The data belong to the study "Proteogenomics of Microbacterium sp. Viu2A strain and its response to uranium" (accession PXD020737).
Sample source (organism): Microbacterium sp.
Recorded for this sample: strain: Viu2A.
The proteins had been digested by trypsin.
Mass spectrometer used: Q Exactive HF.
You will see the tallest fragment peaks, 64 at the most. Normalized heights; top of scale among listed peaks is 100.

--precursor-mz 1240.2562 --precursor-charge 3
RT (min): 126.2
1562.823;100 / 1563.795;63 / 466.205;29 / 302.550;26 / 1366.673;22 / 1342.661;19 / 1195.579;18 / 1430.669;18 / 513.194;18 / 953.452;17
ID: AGHEAPYNIELFSGSPDDANAPVFFNGAMDVLQPK
Confidence: 60%
Identified fragments:
466.21	b5
513.19	internal-PDDAN
953.45	b9
1195.58	b11
1342.66	b12
1366.67	y12
1562.82	y14